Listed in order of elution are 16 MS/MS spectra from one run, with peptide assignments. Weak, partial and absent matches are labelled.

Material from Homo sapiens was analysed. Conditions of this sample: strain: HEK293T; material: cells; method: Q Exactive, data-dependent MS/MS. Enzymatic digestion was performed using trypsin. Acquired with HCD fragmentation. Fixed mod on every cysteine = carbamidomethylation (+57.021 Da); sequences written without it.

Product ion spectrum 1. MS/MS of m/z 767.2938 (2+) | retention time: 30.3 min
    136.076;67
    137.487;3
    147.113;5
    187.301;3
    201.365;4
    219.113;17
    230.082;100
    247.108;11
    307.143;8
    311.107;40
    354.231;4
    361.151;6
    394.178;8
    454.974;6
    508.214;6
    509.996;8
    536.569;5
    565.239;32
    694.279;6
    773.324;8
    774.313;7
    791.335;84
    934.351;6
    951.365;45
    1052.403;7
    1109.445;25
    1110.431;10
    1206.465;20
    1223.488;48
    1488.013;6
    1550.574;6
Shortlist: {"YM(+15.99)NGTCPEGNSCK": 0.99}
Modifications: oxidation on M2 | Backbone bonds with an ion: 11 of 12 | Order taken from the database: Y1-M2
Matched peaks: y7 at 791.34; Y immonium at 136.08; y11 at 1223.49; y8 at 951.37; b2 at 311.11; y5 at 565.24; y10 at 1109.45; y11-NH3 at 1206.47; b2-CH4SO at 247.11; y7-H2O at 773.32; y2 at 307.14; y3 at 394.18; y7-NH3 at 774.31; y9 at 1052.40; y8-NH3 at 934.35; y6 at 694.28; y4 at 508.21; b3-CH4SO at 361.15; y1 at 147.11

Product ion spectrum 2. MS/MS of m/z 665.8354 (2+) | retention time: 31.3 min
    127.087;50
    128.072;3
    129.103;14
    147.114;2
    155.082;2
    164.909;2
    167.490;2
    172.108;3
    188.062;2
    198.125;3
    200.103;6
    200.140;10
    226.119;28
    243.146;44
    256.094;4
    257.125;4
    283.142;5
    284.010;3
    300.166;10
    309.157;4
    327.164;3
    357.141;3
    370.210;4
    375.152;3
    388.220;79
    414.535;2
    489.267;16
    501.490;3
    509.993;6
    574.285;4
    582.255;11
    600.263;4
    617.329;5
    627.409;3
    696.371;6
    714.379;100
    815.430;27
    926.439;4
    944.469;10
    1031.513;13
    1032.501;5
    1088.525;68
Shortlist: {"(+43.01)-AKGSETPGATPGSK": 0.95}
Modifications: carbamylation on the N-terminus | Backbone bonds with an ion: 9 of 13 | Order taken from the database: A1-K2, G8-A9, P11-S13
Matched peaks: y8 at 714.38; y4 at 388.22; y12 at 1088.53; PG-CO internal at 127.09; b2 at 243.15; b2-NH3 at 226.12; y9 at 815.43; y5 at 489.27; y1-H2O at 129.10; y11 at 1031.51; b3 at 300.17; y10 at 944.47; y8-H2O at 696.37; b3-NH3 at 283.14; y7 at 617.33; b6-NH3 at 600.26; y4-H2O at 370.21; GSET internal at 375.15; TPGA internal at 327.16; PG internal at 155.08; y1 at 147.11

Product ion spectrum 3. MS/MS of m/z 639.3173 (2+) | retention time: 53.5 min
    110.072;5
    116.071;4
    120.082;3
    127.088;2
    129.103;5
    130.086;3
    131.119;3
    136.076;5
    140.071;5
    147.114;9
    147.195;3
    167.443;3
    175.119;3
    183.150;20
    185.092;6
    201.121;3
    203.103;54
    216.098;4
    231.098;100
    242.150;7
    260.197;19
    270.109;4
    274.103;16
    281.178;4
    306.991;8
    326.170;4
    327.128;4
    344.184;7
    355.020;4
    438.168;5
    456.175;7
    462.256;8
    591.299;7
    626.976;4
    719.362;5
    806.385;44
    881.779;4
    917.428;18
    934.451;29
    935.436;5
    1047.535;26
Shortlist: {"TQ(+0.98)IQSQESDLK": 0.99}
Modifications: deamidation on Q2 | Backbone bonds with an ion: 8 of 10 | Order taken from the database: T1-Q2, S8-D9
Matched peaks: b2 at 231.10; a2 at 203.10; y7 at 806.39; y8 at 934.45; y9 at 1047.54; y2 at 260.20; y8-NH3 at 917.43; y1 at 147.11; y4 at 462.26; IQ internal at 242.15; b3 at 344.18; y5 at 591.30; y6 at 719.36; y1-H2O at 129.10; b3-H2O at 326.17; QS internal at 216.10; y1-NH3 at 130.09

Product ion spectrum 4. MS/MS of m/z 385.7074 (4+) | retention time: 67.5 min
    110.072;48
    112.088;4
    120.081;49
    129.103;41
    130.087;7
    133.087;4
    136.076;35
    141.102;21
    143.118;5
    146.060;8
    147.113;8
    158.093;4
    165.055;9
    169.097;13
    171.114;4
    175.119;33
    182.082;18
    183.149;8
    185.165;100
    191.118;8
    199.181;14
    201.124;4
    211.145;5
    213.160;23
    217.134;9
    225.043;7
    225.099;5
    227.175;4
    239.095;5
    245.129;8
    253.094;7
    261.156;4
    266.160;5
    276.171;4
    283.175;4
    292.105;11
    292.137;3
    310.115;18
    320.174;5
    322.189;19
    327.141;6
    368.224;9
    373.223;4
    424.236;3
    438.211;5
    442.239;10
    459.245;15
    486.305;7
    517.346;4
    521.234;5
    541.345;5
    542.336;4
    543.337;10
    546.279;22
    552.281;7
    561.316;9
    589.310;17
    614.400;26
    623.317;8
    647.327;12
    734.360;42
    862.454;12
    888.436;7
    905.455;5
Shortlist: {"(+43.01)-LVIGDHKSTSHFR": 0.99}
Modifications: carbamylation on the N-terminus | Backbone bonds with an ion: 7 of 12 | Order taken from the database: L1-H6
Matched peaks: F immonium at 120.08; H immonium at 110.07; y6 at 734.36; a1 at 129.10; y1 at 175.12; y4 at 546.28; y2 at 322.19; GDH internal at 310.12; y3 at 459.25; y5 at 647.33; y7 at 862.45; GDHK internal at 438.21; y1-NH3 at 158.09; R-NH3 immonium at 112.09

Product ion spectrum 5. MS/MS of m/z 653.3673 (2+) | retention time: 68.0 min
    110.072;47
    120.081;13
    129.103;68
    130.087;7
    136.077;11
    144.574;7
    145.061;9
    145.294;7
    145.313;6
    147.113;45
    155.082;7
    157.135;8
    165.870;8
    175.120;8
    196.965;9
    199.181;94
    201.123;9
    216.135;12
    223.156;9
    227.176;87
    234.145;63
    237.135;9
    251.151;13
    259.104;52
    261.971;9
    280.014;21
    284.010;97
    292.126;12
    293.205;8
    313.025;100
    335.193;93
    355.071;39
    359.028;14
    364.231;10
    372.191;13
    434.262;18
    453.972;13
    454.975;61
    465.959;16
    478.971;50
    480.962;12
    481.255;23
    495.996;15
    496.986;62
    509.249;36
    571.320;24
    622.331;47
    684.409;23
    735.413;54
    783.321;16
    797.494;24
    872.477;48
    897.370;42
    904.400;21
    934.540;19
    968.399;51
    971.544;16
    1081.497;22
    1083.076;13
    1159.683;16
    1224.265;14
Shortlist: {"SGNLHLIHVTSK": 0.99}
Modifications: none | Backbone bonds with an ion: 10 of 11 | Order taken from the database: S1-G2
Matched peaks: y3 at 335.19; y1-H2O at 129.10; y2 at 234.15; b7 at 735.41; b3 at 259.10; b8 at 872.48; b6 at 622.33; H immonium at 110.07; y1 at 147.11; b5 at 509.25; y5 at 571.32; y7 at 797.49; a5 at 481.26; y6 at 684.41; y8 at 934.54; y4 at 434.26; b9 at 971.54; b4 at 372.19; y2-H2O at 216.14; b2 at 145.06; y1-NH3 at 130.09

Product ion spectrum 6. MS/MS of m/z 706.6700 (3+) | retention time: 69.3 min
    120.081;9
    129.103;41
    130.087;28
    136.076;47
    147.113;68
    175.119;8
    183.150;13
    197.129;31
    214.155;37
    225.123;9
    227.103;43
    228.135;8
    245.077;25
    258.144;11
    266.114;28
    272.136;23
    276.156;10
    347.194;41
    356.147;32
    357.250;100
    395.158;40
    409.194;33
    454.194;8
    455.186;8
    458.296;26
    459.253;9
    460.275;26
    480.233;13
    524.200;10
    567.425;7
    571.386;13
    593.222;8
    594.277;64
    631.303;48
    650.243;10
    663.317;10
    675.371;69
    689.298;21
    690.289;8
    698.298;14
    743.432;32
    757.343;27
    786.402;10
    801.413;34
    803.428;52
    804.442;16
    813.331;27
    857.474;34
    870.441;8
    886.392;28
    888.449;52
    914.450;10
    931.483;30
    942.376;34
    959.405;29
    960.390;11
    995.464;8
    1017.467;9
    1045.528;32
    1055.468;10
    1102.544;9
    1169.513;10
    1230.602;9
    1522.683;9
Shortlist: {"QLDDKDDEINQQSQLAEK with an M+1 precursor": 0.65, "Q(+0.98)LDDKDDEINQQSQLAEK": 0.20, "another sequence or form": 0.15}
Matched peaks (best match): y6 at 675.37; y1 at 147.11; y7 at 803.43; y3 at 347.19; y1-H2O at 129.10; a2 at 214.16; b8-NH3 at 942.38; y9 at 1045.53; y8 at 931.48; b8 at 959.41; y1-NH3 at 130.09; b7-NH3 at 813.33; y4 at 460.28; b6-NH3 at 698.30; y2-H2O at 258.14; y2 at 276.16; b9-NH3 at 1055.47; b10-NH3 at 1169.51; y7-NH3 at 786.40; y8-NH3 at 914.45; b2-NH3 at 225.12; b4-H2O at 454.19

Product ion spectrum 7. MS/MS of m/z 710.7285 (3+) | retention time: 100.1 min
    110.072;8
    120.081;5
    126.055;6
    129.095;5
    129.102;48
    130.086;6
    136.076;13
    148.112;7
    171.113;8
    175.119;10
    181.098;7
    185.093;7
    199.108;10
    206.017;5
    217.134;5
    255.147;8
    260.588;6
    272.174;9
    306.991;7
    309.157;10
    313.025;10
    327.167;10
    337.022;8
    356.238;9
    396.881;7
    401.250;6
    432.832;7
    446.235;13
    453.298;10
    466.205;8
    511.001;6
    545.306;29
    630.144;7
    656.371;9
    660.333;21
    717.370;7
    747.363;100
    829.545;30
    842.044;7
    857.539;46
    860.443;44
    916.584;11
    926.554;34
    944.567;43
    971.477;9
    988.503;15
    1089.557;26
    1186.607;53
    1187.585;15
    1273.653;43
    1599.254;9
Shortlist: {"RKAPPPPISPTQLSDVSSPR": 0.99}
Modifications: none | Backbone bonds with an ion: 13 of 19 | Order taken from the database: R1-A3, P5-I8
Matched peaks: y7 at 747.36; y11 at 1186.61; b8 at 857.54; y8 at 860.44; y12 at 1273.65; b9 at 944.57; b9-H2O at 926.55; a8 at 829.55; y5 at 545.31; y10 at 1089.56; y6 at 660.33; y9 at 988.50; y4 at 446.24; PT internal at 199.11; y1 at 175.12; b4 at 453.30; PTQ internal at 327.17; PTQ-H2O internal at 309.16; y2 at 272.17; y9-NH3 at 971.48; b3 at 356.24; y2-NH3 at 255.15; PT-CO internal at 171.11; PT-H2O internal at 181.10; SP internal at 185.09

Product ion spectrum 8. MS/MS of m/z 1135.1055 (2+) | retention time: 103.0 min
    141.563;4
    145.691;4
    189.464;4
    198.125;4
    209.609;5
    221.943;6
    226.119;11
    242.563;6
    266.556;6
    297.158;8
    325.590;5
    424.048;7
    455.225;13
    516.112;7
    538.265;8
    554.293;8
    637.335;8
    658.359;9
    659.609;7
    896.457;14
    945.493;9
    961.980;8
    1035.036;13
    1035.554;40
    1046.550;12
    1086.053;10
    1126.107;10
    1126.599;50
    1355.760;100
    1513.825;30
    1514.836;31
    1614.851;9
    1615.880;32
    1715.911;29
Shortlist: {"VTGPQATTGTPLVTMRPASQAGK": 0.90}
Modifications: none | Backbone bonds with an ion: 8 of 22 | Order taken from the database: V1-T2, G3-A6, G9-T10, P11-V13, M15-R16, P17-K23
Matched peaks: y13 at 1355.76; precursor-NH3++ at 1126.60; y15 M+1 at 1514.84; y15 at 1513.83; y17 at 1715.91; b10-H2O at 896.46; y21++ at 1035.04; PASQA internal at 455.23; y10 at 1046.55; PQ internal at 226.12; precursor-H2O++ at 1126.11; y16 at 1614.85; y9 at 945.49; y7 at 658.36; b6 at 554.29; PQA internal at 297.16; b7-H2O at 637.34; PQ-CO internal at 198.13

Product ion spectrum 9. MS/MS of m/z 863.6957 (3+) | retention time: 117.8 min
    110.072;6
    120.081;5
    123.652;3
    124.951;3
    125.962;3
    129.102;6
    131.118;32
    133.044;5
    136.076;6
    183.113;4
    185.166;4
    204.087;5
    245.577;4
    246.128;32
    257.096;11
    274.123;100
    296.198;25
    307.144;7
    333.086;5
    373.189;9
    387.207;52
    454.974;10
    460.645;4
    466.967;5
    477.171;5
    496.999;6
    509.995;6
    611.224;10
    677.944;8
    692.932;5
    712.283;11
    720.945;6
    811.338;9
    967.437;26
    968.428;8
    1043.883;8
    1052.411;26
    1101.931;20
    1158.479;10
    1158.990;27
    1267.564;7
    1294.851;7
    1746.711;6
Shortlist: {"ICLVCGDEASGCHYGVVTCGSCK": 0.90}
Modifications: only the fixed ones | Backbone bonds with an ion: 9 of 22 | Order taken from the database: I1-C2, C5-C12, H13-Y14, G15-V16, C19-S21, C22-K23
Matched peaks: b2 at 274.12; b3 at 387.21; a2 at 246.13; y21++ M+1 at 1158.99; y19++ at 1052.41; y9 at 967.44; y20++ at 1101.93; y6 at 712.28; y21++ at 1158.48; y5 at 611.22; CLV internal at 373.19; y7 at 811.34; y19-NH3++ at 1043.88; y11 at 1267.56; y2 at 307.14; y1-H2O at 129.10; H immonium at 110.07; Y immonium at 136.08; C(cam) immonium at 133.04; CGD internal at 333.09

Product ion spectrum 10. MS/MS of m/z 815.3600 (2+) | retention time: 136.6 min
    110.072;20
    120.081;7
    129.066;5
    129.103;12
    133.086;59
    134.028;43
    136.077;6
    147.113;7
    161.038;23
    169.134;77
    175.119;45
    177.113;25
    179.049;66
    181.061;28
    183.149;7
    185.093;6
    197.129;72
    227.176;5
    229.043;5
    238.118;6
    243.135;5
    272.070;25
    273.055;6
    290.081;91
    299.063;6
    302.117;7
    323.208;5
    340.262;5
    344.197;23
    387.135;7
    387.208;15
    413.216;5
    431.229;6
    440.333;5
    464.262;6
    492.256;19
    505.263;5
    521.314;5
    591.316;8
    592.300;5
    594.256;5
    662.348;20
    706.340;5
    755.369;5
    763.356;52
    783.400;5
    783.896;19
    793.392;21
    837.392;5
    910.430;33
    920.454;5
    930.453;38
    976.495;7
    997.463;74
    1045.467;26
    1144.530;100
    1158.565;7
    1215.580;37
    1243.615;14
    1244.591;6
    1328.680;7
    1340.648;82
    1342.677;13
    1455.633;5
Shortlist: {"CQ(+0.98)PVFSFGNSEQTK": 0.90}
Modifications: deamidation on Q2 | Backbone bonds with an ion: 10 of 13 | Order taken from the database: C1-Q2, E11-T13
Matched peaks: y10 at 1144.53; b2 at 290.08; y12 at 1340.65; y9 at 997.46; y7 at 763.36; y8 at 910.43; b2-H2O at 272.07; PVF internal at 344.20; y1-H2O at 129.10; b3 at 387.14; y1 at 147.11; F immonium at 120.08; b2-NH3 at 273.06; PVFS internal at 431.23; y5 at 592.30; y4 at 505.26; y6 at 706.34
Probable co-eluting peptide: M(+15.99)GPLGLDHMASSIER, 2+, precursor 815.39. Ions: y1 at 175.12; b3 at 302.12; y6 at 662.35; y7 at 793.39; b8 at 837.39; y8 at 930.45; y10 at 1158.57; y11 at 1215.58

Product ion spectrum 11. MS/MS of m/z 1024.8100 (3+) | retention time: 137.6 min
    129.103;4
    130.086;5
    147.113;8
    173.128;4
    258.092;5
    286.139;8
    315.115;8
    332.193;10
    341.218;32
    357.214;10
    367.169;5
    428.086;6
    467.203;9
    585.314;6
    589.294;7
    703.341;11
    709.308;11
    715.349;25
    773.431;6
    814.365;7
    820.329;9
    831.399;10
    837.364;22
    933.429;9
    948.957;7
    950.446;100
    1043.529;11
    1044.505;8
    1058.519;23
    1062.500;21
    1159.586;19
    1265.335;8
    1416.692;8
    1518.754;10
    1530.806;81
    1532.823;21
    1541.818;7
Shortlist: {"SNQHNQQLPGCSGFTGSLTNLQNQENAK": 0.90}
Modifications: only the fixed ones | Backbone bonds with an ion: 12 of 27 | Order taken from the database: S1-H4, N5-Q6, P9-T15, G16-L18, N20-L21, Q24-E25, N26-A27
Matched peaks: b8 at 950.45; y9 at 1058.52; b7 at 837.36; y10 at 1159.59; y6 at 703.34; b6 at 709.31; y7 at 831.40; y3 at 332.19; b7-NH3 at 820.33; b4 at 467.20; b8-NH3 at 933.43; y13 at 1416.69; y1 at 147.11; PGC internal at 315.12; y5 at 589.29; y7-NH3 at 814.37; y1-NH3 at 130.09; y1-H2O at 129.10

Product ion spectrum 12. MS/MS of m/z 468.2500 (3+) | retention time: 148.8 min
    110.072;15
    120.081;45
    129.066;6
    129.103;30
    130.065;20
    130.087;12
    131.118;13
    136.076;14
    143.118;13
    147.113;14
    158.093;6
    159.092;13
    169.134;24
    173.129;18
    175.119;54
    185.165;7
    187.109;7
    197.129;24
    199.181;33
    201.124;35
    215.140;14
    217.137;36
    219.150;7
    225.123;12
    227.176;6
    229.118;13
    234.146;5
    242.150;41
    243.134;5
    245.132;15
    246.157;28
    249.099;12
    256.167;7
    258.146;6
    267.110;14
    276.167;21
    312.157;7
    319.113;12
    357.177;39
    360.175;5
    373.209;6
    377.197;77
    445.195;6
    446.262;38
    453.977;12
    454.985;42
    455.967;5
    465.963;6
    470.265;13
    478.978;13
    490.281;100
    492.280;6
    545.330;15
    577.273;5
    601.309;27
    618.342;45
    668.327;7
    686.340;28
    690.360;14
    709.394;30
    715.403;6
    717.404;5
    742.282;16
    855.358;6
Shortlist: {"LQDLTDVQIMAR": 0.99}
Modifications: none | Backbone bonds with an ion: 9 of 11 | Order taken from the database: L1-Q2, T5-D6
Matched peaks: y4 at 490.28; y3 at 377.20; y1 at 175.12; y5 at 618.34; b2 at 242.15; b3 at 357.18; b6 at 686.34; y2 at 246.16; y5-NH3 at 601.31; b4 at 470.27; b2-NH3 at 225.12; b6-H2O at 668.33; DLTD internal at 445.20; y1-NH3 at 158.09; y3-NH3 at 360.18; y6 at 717.40

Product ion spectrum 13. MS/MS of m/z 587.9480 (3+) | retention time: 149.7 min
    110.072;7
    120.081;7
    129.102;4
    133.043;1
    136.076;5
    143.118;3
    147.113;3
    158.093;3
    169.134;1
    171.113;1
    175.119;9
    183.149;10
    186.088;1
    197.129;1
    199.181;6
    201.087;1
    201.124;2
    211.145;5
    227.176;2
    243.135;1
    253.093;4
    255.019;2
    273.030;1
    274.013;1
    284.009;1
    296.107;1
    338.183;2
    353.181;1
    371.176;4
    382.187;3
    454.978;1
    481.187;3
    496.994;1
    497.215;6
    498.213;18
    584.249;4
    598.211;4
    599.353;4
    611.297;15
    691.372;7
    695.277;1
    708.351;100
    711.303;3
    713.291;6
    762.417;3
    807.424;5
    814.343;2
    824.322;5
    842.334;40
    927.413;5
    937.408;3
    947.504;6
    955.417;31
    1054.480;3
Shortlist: {"PFHDSEELVPLCYR": 0.99}
Modifications: only the fixed ones | Backbone bonds with an ion: 11 of 13 | Order taken from the database: P1-H3
Matched peaks: y5 at 708.35; b7 at 842.33; b8 at 955.42; y3 at 498.21; y4 at 611.30; PL-CO internal at 183.15; y1 at 175.12; F immonium at 120.08; H immonium at 110.07; b6 at 713.29; b4 at 497.22; PL internal at 211.15; Y immonium at 136.08; y6 at 807.42; b7-H2O at 824.32; PLC internal at 371.18; b5 at 584.25; HD internal at 253.09; b8-H2O at 937.41; y1-NH3 at 158.09; b3 at 382.19; b9 at 1054.48; y3-NH3 at 481.19; y2 at 338.18; a7 at 814.34; b6-H2O at 695.28; VP-CO internal at 169.13; EL internal at 243.14; C(cam) immonium at 133.04; VP internal at 197.13

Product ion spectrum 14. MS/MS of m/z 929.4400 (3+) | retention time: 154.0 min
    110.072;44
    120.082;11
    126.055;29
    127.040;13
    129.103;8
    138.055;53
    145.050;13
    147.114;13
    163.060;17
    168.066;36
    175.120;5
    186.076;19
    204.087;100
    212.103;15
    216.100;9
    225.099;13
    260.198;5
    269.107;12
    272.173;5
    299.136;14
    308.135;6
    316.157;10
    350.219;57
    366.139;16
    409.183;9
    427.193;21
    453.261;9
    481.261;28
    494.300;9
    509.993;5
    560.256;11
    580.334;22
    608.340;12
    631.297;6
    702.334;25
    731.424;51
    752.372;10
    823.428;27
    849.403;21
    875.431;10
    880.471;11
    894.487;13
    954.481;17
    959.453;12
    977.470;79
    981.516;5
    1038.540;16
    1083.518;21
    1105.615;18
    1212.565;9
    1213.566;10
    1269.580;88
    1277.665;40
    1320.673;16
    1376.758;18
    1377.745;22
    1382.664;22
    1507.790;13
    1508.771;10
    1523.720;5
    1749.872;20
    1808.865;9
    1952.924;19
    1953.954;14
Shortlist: {"HSTPHAAFQPNSQIGEEMSQNSFIK with an M+1 precursor": 0.90}
Modifications: none | Backbone bonds with an ion: 17 of 24 | Order taken from the database: H1-S2, T3-P4, P10-Q13, S19-Q20, S22-F23
Matched peaks: y11 at 1269.58; b9 at 977.47; H immonium at 110.07; y7 at 823.43; b7 at 702.33; y12 at 1382.66; y9 at 1083.52; QPNS internal at 427.19; b8 at 849.40; y8 at 954.48; b4++ at 212.10; PNS internal at 299.14; y1 at 147.11; b2 at 225.10; b9-H2O at 959.45; y5 at 608.34; F immonium at 120.08; b5 at 560.26; y10 M+1 at 1213.57; b6++ at 316.16; y16 at 1808.87; y4 at 494.30; y10 at 1212.57; y1-H2O at 129.10; b6 at 631.30; b3-H2O at 308.14; y2 at 260.20

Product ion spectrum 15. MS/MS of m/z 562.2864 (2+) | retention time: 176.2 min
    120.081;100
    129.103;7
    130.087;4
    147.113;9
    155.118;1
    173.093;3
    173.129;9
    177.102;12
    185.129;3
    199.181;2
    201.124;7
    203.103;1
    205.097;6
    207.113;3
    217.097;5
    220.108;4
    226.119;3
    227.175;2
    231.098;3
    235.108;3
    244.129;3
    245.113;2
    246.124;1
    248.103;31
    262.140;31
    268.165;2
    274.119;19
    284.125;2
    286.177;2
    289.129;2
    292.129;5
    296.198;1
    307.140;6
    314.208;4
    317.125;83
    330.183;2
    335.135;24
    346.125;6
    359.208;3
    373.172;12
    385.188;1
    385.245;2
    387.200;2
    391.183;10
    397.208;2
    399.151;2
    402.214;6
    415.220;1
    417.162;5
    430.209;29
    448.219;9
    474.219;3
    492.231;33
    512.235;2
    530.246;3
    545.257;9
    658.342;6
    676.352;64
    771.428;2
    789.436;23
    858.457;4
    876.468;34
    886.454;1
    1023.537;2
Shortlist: {"(+43.01)-GFSLLATEDK": 0.99}
Modifications: carbamylation on the N-terminus | Backbone bonds with an ion: 8 of 9 | Order taken from the database: L5-A6
Matched peaks: F immonium at 120.08; b3-H2O at 317.13; y6 at 676.35; y8 at 876.47; y4 at 492.23; b2 at 248.10; y2 at 262.14; b4-H2O at 430.21; b3 at 335.14; y7 at 789.44; y3-H2O at 373.17; y3 at 391.18; SL-CO internal at 173.13; y5-H2O at 545.26; b4 at 448.22; y1 at 147.11; y1-H2O at 129.10; SL internal at 201.12; TED internal at 346.13; a3 at 307.14; y6-H2O at 658.34; FS-H2O internal at 217.10; ATED internal at 417.16; y1-NH3 at 130.09; a2 at 220.11; y8-H2O at 858.46; SLL internal at 314.21; FS-CO internal at 207.11; y2-H2O at 244.13; y4-H2O at 474.22; TE internal at 231.10; AT internal at 173.09; FS internal at 235.11; LA internal at 185.13; LAT internal at 286.18; LL internal at 227.18; y7-H2O at 771.43; y9 at 1023.54; y2-NH3 at 245.11; LL-CO internal at 199.18; SLLA internal at 385.25; LAT-H2O internal at 268.17; TE-CO internal at 203.10; LATE internal at 415.22; SLL-H2O internal at 296.20

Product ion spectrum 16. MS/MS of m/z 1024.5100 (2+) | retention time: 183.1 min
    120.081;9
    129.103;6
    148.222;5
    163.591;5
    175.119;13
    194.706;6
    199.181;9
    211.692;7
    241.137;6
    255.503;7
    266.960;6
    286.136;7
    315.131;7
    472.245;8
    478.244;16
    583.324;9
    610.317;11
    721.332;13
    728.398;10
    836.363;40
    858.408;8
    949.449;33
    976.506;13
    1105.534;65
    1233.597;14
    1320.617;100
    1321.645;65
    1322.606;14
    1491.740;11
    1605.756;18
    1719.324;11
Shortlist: {"LSLQDAVSQGVIDQDMATR with an M+1 precursor": 0.90}
Modifications: none | Backbone bonds with an ion: 9 of 18 | Order taken from the database: L1-Q4, D5-V7, G10-V11, Q14-D15, M16-T18
Matched peaks: y12 at 1320.62; y10 at 1105.53; y7 at 836.36; y8 at 949.45; y15 at 1605.76; y4 at 478.24; y11 at 1233.60; y6 at 721.33; y1 at 175.12; b6-H2O at 610.32; y16-H2O++ at 858.41; QDA internal at 315.13